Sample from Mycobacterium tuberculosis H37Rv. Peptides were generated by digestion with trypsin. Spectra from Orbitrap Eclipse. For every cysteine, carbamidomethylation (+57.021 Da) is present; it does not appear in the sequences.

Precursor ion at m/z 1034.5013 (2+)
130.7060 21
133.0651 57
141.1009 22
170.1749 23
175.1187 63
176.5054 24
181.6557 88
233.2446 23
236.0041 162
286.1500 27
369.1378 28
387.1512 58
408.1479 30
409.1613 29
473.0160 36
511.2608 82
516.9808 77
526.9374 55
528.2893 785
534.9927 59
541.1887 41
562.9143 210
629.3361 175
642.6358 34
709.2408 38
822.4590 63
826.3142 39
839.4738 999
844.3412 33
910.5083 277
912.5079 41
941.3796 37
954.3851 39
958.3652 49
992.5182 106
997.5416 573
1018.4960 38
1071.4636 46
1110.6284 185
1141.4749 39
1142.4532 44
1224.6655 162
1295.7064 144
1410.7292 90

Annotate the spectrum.
y7: 839.4738
y4: 528.2893
y9: 997.5416
y8: 910.5083
y10: 1110.6284
y5: 629.3361
y11: 1224.6655
y12: 1295.7064
y13: 1410.7292
y4-NH3: 511.2608
y1: 175.1187
b4: 387.1512
b10: 958.3652
b11: 1071.4636
b9-H2O: 826.3142
b12-NH3: 1141.4749
b9: 844.3412
b4-H2O: 369.1378
y2-NH3: 286.1500

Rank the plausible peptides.
VDDGPSSDANLSAPLTPQQR
Confidence in the match: firm, 99%